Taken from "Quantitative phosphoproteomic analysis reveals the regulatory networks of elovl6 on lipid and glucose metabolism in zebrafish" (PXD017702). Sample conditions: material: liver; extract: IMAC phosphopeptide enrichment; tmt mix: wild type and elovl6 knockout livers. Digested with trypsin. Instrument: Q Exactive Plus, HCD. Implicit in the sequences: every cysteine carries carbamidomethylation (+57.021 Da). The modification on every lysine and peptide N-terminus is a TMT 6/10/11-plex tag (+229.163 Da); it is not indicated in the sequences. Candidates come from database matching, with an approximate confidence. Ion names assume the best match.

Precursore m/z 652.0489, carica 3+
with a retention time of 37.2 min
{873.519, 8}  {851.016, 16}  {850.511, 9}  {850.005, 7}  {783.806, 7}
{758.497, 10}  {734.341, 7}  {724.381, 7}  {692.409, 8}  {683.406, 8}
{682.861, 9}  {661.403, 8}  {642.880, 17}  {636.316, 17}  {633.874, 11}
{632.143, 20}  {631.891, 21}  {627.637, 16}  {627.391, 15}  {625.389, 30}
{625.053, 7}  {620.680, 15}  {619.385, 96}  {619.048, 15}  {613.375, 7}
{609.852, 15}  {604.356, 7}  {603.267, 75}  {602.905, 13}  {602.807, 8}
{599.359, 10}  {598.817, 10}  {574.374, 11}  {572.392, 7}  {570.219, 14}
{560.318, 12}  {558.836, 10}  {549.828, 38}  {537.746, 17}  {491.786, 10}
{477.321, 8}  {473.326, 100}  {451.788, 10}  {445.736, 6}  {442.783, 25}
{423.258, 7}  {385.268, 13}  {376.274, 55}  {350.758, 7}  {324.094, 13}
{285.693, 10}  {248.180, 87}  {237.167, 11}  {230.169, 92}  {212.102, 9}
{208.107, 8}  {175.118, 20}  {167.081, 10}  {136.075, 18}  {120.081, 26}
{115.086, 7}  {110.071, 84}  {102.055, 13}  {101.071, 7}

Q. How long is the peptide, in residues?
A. Peptide length = 11 residues.

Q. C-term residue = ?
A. It is lysine (K).

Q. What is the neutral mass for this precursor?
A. 1953.125 Da, obtained as 3 × (m/z − 1.00728).

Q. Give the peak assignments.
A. 376.274 [y1 +K], 473.326 [y2 +P], 237.167 [y2 2+], 572.392 [y3 +V], 758.497 [y5 +VS], 873.519 [y6 +D], 350.758 [b2 2+ +LK], 598.817 [b6 2+], 385.268 [b3-H3PO4 2+], 442.783 [b4-H3PO4 2+], 549.828 [b6-H3PO4 2+], 599.359 [b7-H3PO4 2+], 642.880 [b8-H3PO4 2+], 682.861 [b8-H2O 2+], 692.409 [b9-H3PO4 2+], 619.385 [precursor-H3PO4 3+], 230.169 [intact tag]

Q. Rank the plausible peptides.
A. LKS[+79.9663]DVDVSVPK [almost certain]

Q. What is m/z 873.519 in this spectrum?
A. The m/z 873.519 peak is y6, meaning the last 6 residues (DVSVPK), charge 1+.

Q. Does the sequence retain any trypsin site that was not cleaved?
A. Missed sites: 1, after K2.

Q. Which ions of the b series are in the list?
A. b2 and b6.

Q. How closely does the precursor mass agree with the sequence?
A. Theoretical m/z = 652.0458, thus error = +4.7 ppm.